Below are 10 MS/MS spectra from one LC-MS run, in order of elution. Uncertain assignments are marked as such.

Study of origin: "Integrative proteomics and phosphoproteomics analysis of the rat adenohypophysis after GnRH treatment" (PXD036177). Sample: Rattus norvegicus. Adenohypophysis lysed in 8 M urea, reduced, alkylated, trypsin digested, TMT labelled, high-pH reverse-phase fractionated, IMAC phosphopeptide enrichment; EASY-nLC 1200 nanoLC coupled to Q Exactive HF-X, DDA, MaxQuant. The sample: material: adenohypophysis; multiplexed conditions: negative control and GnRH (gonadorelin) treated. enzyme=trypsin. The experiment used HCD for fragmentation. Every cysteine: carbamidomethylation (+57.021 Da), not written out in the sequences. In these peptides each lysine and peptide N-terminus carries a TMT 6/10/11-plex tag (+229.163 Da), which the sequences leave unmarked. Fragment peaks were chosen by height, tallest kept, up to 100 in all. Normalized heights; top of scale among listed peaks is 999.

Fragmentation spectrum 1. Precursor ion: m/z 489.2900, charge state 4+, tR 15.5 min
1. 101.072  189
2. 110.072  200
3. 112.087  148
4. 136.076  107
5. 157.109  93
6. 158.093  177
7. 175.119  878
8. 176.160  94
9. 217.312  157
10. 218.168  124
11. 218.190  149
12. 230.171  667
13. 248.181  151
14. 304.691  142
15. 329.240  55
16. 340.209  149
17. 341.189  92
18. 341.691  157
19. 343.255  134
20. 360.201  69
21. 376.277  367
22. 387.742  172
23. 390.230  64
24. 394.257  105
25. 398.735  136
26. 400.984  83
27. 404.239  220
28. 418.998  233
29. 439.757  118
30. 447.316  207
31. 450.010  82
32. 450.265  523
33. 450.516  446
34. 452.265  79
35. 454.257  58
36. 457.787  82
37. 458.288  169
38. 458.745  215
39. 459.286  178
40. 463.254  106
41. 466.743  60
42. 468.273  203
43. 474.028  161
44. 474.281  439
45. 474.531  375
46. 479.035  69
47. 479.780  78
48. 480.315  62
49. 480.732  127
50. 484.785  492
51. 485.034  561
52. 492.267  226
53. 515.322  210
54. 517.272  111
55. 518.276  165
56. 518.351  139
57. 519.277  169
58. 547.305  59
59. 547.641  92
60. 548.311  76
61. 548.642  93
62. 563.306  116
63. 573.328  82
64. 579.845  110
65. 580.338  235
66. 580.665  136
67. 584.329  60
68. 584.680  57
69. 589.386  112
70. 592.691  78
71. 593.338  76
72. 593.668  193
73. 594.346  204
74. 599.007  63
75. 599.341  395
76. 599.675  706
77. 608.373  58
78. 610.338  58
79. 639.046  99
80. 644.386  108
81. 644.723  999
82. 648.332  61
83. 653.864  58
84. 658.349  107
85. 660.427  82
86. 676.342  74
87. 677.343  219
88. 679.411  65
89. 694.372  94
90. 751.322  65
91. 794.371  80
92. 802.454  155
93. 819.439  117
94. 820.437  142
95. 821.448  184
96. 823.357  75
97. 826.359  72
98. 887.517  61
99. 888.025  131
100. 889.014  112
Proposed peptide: no confident match

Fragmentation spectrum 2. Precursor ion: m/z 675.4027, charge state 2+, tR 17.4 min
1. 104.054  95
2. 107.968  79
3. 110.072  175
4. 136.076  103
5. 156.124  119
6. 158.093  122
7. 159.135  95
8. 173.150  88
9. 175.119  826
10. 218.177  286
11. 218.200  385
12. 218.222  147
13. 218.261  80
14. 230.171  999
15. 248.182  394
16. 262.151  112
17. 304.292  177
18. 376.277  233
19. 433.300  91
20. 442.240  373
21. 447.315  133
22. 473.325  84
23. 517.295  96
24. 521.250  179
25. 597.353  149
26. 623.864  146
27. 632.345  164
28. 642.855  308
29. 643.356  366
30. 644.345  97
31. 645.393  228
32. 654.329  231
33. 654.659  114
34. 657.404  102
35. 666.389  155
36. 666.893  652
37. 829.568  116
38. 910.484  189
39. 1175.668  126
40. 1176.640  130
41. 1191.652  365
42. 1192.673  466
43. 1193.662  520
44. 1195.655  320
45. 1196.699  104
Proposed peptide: unidentified

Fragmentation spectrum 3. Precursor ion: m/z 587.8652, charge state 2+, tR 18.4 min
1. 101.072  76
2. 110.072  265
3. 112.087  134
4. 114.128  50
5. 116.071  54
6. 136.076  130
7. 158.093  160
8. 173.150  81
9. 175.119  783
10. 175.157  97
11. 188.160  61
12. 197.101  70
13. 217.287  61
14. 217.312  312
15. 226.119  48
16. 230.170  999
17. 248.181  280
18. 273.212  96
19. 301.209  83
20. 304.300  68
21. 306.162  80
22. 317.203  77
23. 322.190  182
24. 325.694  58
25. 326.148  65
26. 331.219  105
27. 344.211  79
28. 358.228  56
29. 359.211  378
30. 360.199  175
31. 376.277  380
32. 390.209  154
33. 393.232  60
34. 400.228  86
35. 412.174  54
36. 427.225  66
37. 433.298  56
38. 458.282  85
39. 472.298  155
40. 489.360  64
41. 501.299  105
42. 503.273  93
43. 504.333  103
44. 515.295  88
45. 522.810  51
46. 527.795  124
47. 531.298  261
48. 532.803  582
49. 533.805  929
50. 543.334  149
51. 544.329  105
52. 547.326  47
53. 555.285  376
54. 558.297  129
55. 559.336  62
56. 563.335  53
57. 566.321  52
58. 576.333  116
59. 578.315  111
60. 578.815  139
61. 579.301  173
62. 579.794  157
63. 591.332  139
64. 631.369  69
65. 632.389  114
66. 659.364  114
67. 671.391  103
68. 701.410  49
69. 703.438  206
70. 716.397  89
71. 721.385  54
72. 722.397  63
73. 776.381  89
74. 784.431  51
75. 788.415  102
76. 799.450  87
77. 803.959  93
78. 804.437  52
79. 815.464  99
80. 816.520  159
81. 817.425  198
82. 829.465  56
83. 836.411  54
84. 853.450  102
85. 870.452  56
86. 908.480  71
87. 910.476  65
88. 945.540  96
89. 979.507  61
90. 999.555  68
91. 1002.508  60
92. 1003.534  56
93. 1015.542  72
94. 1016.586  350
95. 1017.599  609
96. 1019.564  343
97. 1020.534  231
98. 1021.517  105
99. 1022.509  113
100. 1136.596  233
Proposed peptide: ELAAQGK, 0.30; alternatively something else, 0.70
What each peak is: [(376.277, "y1"), (433.298, "y2"), (632.389, "y4"), (703.438, "y5"), (816.520, "y6"), (359.211, "b1"), (472.298, "b2"), (543.334, "b3"), (799.450, "b6"), (544.329, "y3-NH3"), (331.219, "a1"), (101.072, "Q immonium"), (230.170, "intact tag")]

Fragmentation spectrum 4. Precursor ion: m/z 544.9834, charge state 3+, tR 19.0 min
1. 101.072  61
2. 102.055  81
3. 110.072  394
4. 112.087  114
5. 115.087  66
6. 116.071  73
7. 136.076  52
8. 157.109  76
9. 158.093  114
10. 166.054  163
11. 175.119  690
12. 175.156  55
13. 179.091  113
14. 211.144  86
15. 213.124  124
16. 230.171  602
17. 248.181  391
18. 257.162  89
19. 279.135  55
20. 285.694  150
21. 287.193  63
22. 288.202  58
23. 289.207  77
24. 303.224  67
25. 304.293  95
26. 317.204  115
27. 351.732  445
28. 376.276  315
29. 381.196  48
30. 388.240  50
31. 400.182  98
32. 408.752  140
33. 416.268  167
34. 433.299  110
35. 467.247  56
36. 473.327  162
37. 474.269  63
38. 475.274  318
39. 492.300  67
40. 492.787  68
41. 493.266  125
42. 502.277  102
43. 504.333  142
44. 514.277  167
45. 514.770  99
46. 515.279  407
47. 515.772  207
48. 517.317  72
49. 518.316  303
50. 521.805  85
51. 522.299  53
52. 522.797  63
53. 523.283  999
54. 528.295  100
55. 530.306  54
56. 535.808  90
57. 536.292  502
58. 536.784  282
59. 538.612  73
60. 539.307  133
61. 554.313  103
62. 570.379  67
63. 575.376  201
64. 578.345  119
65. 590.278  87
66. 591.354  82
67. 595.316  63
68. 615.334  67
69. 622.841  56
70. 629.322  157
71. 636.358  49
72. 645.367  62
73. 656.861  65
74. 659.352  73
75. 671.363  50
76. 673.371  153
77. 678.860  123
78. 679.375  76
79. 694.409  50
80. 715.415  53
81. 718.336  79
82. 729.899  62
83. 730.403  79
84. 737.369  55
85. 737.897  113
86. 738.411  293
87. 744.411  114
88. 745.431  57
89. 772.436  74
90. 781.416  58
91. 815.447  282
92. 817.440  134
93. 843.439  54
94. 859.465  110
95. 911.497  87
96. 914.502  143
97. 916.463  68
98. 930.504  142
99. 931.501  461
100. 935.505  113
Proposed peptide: KDNPETTLTR, 0.40; alternatively something else, 0.60
What each peak is: [(175.119, "y1"), (591.354, "y5"), (817.440, "y7"), (931.501, "y8"), (351.732, "b2 2+"), (408.752, "b3 2+"), (521.805, "b5 2+"), (622.841, "b7 2+"), (157.109, "y1-H2O"), (158.093, "y1-NH3"), (539.307, "p-NH3 3+"), (102.055, "E immonium"), (112.087, "R-NH3 immonium"), (230.171, "intact tag")]

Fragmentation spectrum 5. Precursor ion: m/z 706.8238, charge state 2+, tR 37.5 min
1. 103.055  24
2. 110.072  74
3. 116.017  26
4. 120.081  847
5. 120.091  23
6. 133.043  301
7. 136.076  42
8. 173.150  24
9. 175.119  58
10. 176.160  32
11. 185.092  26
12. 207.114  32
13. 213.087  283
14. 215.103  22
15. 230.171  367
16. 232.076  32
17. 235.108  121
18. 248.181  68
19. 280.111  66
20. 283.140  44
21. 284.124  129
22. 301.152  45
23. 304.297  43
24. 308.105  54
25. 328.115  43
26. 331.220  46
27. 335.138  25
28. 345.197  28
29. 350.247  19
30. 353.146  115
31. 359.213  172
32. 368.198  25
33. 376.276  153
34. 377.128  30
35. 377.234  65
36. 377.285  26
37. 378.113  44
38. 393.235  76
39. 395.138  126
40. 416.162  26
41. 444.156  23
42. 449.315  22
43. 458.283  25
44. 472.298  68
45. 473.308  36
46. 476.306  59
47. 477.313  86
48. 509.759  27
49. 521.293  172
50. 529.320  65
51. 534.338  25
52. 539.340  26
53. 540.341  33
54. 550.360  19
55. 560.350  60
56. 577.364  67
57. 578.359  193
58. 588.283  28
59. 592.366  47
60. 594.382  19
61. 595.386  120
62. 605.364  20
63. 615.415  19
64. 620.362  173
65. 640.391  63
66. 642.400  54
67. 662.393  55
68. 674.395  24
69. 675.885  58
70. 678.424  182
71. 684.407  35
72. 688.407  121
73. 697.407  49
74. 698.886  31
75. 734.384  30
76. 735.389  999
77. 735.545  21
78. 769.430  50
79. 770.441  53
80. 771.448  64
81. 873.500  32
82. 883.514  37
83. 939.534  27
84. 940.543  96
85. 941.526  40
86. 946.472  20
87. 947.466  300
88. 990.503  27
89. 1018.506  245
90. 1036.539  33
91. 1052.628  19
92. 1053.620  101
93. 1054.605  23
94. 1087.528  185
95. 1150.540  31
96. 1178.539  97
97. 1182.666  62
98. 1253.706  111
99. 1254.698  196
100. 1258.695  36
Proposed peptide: unassigned
Part of the spectrum fits: ELGLETYK [z=2] - y1 376.276, b2 472.298, b3 529.320, y2 539.340, y3 640.391, b4 642.400, y4 769.430, b5 771.448, y6 939.534

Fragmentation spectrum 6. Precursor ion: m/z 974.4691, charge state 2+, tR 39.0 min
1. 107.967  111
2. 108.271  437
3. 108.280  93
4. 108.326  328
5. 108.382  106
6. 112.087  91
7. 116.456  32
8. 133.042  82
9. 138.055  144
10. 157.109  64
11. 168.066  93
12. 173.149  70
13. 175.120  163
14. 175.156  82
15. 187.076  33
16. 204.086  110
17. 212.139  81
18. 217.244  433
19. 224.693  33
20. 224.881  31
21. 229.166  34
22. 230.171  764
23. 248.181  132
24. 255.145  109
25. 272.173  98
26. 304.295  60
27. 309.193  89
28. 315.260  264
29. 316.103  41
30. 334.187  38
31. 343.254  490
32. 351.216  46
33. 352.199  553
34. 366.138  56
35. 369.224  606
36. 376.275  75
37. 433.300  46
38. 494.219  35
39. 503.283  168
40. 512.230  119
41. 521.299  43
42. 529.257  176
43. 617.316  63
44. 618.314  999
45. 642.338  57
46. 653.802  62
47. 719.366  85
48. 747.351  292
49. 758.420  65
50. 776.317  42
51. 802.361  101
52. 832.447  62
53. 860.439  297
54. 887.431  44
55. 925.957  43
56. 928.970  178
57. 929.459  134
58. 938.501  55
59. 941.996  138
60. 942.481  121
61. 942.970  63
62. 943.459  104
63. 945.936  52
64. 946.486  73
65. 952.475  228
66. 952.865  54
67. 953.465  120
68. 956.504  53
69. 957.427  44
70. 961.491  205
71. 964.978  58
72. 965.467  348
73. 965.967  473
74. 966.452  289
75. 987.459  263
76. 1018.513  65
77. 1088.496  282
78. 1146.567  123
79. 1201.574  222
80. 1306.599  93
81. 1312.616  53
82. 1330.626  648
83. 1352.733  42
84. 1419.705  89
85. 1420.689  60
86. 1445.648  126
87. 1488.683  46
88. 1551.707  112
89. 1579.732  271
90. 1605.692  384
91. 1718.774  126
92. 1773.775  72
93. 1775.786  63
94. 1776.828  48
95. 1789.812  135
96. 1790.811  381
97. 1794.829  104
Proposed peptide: LCDELTGQCICPPR, 0.99
Chemical formula: C77[13C]4H135N22[15N]O26S3
Monoisotopic mass: 1946.9215 Da
Source protein: Laminin subunit alpha-5 (Lama5, F1MAN8)
Taxon: Rattus norvegicus
Order not fixed by the main ion series: none
What each peak is: [(175.120, "y1"), (272.173, "y2"), (369.224, "y3"), (529.257, "y4"), (642.338, "y5"), (802.361, "y6"), (987.459, "y8"), (494.219, "y8 2+"), (1088.496, "y9"), (1201.574, "y10"), (1330.626, "y11"), (1445.648, "y12"), (1605.692, "y13"), (343.254, "b1"), (503.283, "b2"), (618.314, "b3"), (747.351, "b4"), (860.439, "b5"), (961.491, "b6"), (1018.513, "b7"), (1146.567, "b8"), (1306.599, "b9"), (1419.705, "b10"), (1579.732, "b11"), (157.109, "y1-H2O"), (255.145, "y2-NH3"), (351.216, "y3-H2O"), (352.199, "y3-NH3"), (512.230, "y4-NH3"), (1312.616, "y11-H2O"), (943.459, "b6-H2O"), (315.260, "a1"), (832.447, "a5"), (965.467, "p-H2O 2+"), (965.967, "p-NH3 2+"), (112.087, "R-NH3 immonium"), (133.042, "C(cam) immonium"), (230.171, "intact tag")]

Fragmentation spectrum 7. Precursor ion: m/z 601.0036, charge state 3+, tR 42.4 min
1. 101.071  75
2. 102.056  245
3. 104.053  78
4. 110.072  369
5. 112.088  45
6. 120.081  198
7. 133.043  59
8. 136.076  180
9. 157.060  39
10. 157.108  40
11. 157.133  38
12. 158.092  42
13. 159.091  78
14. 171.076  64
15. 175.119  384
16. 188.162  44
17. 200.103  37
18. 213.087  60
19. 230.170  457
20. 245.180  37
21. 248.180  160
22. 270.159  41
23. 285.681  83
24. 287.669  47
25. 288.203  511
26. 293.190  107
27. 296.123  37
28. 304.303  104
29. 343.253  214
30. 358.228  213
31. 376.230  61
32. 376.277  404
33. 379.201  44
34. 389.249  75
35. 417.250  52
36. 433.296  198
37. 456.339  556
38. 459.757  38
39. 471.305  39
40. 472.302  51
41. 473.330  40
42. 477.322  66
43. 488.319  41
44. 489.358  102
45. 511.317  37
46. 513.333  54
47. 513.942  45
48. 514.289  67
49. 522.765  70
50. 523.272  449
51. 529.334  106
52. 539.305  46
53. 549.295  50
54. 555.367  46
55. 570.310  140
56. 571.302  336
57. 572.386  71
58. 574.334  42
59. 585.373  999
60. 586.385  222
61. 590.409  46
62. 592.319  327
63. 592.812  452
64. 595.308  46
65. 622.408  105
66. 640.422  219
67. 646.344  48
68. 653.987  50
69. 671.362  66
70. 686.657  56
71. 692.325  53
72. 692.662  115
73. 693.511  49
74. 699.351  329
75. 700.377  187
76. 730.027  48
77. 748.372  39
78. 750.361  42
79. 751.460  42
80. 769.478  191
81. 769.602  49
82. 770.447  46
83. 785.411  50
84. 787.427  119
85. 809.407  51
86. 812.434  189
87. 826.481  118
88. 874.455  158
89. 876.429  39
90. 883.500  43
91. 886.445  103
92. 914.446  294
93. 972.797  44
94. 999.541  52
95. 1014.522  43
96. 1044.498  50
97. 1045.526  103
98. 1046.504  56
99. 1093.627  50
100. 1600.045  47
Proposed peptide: LLPSEGTSSDPVTLR, 0.99
Chemical formula: C75[13C]4H134N19[15N]O27
Monoisotopic mass: 1799.9832 Da
Source protein: E3 ubiquitin-protein ligase AMFR (Amfr, A0A0G2K437)
Taxon: Rattus norvegicus
Order not fixed by the main ion series: P3-S4, E5-G6, S9-D10
What each peak is: [(175.119, "y1"), (288.203, "y2"), (389.249, "y3"), (488.319, "y4"), (585.373, "y5"), (293.190, "y5 2+"), (787.427, "y7"), (874.455, "y8"), (343.253, "b1"), (456.339, "b2"), (640.422, "b4"), (826.481, "b6"), (157.108, "y1-H2O"), (158.092, "y1-NH3"), (1014.522, "y10-H2O"), (622.408, "b4-H2O"), (751.460, "b5-H2O"), (102.056, "E immonium"), (112.088, "R-NH3 immonium"), (230.170, "intact tag")]

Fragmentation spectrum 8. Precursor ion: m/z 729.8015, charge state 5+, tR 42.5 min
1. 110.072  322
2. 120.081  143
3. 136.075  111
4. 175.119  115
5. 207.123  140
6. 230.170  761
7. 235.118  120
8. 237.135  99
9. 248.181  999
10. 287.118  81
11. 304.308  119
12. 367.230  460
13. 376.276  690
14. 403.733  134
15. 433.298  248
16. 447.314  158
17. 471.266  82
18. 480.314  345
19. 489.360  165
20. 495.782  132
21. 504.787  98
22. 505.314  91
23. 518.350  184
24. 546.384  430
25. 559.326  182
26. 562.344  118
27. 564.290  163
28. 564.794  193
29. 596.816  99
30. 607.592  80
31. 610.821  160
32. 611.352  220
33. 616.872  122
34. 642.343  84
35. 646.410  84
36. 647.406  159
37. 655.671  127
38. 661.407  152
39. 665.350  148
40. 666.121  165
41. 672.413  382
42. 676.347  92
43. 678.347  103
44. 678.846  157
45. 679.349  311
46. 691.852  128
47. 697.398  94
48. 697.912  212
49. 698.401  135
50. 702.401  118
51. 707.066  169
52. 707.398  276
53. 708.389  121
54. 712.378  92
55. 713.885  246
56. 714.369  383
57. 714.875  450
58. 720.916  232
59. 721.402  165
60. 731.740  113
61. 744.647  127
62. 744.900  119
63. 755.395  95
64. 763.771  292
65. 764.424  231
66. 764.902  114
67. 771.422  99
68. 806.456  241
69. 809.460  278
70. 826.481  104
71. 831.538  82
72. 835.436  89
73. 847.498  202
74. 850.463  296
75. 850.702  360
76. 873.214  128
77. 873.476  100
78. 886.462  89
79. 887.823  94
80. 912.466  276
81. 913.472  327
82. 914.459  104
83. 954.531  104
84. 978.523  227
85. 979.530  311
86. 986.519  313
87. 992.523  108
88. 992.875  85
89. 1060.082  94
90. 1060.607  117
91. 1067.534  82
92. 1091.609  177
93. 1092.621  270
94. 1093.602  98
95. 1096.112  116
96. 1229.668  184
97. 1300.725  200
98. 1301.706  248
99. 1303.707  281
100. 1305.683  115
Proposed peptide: not identified

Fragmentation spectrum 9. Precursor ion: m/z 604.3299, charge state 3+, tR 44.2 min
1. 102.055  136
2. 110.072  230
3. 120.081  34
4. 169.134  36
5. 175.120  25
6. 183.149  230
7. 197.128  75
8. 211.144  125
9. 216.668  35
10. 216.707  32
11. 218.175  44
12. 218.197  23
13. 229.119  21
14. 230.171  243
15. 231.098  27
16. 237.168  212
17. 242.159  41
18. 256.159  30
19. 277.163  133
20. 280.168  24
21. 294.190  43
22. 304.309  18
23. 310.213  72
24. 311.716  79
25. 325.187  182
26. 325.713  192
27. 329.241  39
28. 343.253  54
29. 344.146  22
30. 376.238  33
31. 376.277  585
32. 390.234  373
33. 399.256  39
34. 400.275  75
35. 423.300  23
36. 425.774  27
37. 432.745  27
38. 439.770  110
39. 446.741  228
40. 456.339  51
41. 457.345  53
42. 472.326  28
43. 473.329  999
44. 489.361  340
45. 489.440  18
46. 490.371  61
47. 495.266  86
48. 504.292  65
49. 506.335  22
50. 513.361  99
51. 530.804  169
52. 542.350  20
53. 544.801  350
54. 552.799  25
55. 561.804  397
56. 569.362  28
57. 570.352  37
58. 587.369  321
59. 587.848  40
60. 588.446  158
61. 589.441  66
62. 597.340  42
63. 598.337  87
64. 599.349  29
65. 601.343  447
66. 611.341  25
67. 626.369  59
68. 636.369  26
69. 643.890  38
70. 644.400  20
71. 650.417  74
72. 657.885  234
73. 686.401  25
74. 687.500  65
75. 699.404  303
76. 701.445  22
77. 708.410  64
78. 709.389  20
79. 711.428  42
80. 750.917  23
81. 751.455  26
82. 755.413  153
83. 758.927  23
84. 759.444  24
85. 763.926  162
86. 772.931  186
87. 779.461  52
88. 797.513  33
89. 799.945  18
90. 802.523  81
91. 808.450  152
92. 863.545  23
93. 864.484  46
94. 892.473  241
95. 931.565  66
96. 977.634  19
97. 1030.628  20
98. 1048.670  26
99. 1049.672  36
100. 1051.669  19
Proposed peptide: unidentified
Part of the spectrum fits: VAPEEHPVLLTEAPLNPK [z=4] - y1 376.277, b2 400.275, y2 473.329, y3 587.369, b4 626.369, b5 755.413, y5 797.513, b6 892.473

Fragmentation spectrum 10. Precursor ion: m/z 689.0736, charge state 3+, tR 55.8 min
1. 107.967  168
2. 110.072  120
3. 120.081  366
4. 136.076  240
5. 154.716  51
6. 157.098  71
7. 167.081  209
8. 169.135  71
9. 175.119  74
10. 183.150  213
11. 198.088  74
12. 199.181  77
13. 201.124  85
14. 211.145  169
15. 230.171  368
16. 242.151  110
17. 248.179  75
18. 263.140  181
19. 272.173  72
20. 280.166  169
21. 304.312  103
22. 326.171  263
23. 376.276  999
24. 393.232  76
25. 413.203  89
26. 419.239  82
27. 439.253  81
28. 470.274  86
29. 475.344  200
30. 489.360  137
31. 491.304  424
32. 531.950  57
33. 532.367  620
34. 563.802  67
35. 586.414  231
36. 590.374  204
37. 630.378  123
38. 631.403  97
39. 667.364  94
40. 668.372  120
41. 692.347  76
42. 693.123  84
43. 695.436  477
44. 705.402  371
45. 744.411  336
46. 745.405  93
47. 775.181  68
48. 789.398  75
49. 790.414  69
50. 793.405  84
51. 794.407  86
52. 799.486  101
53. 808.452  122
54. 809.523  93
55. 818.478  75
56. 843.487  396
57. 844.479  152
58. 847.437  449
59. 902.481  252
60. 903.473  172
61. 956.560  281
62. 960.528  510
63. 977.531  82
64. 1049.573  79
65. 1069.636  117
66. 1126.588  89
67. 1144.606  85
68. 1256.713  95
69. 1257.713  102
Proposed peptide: YPLEDLPSLLYGVK, 0.98
Chemical formula: C93[13C]8H159N17[15N]2O26
Monoisotopic mass: 2064.1913 Da
Order not fixed by the main ion series: P2-D5, P7-S8
What each peak is: [(376.276, "y1"), (475.344, "y2"), (532.367, "y3"), (695.436, "y4"), (393.232, "b1"), (847.437, "b5"), (960.528, "b6"), (1144.606, "b8"), (1257.713, "b9"), (1126.588, "b8-H2O"), (326.171, "internal DLP"), (413.203, "internal DLPS"), (136.076, "Y immonium"), (230.171, "intact tag")]